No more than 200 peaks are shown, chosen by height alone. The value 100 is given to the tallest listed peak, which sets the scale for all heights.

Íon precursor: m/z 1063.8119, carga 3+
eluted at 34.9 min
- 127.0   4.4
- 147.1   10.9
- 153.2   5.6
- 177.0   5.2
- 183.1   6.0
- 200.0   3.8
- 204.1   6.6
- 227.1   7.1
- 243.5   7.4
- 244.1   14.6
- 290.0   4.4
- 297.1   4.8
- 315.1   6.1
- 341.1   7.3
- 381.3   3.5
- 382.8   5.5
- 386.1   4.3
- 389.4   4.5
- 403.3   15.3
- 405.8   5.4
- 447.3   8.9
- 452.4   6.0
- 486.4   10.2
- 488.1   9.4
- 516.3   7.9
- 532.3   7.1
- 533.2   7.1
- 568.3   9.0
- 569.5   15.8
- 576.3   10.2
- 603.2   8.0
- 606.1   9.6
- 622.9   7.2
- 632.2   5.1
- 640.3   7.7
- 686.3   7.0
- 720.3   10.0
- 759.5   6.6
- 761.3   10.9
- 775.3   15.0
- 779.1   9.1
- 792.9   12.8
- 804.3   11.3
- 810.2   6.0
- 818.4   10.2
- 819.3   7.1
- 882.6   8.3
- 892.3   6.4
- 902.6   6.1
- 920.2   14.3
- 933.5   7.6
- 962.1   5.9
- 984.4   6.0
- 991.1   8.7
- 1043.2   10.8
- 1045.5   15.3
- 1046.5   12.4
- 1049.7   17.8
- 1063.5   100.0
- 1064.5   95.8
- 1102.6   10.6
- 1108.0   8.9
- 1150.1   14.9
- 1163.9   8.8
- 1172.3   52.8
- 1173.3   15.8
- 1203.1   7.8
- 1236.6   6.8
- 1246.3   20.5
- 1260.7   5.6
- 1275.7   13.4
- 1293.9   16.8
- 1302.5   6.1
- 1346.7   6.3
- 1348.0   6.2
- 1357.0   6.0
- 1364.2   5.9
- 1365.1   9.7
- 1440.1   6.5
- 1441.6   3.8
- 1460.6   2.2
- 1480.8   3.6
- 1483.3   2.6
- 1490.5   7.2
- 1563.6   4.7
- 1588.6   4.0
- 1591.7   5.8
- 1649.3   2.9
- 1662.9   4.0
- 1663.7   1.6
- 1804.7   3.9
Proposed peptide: NEAM[Oxidation]AANEPEVNVAAAEVEADDDNEGDKKK
Confidence in the match: almost certain
Could also be: none
Modifications: oxidation on M4
Elemental formula: C128H205N37O56S
Theoretical neutral mass: 3188.4052 Da
Mass error: +2.7 ppm
Matched intensity: 19%
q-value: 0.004
Neutral mass: 3188.414 Da
Order not fixed by the main ion series: N1-E2, E8-V13, E17-D22, N24-D27
What each peak is: 1172.3 = y22++ or b11; 1293.9 = y24++; 403.3 = y3; 244.1 = b2; 147.1 = y1; 818.4 = y7; 1365.1 = y26++; 933.5 = y8; 227.1 = b2-NH3; 1236.6 = y23++; 315.1 = b3; 1591.7 = y14; 297.1 = b3-H2O; 1662.9 = y15; 1804.7 = y17; 1663.7 = y15 M+1

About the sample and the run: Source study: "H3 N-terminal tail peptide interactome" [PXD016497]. Source species: Xenopus laevis. Sample details: material: egg extract; extract: biotinylated H3.3 N-terminal tail peptide pull-down, streptavidin beads. Digestion protease: trypsin. Instrument used: Orbitrap Fusion. Fragmentation used: HCD. Expect fragment mass errors of up to 0.5 m/z.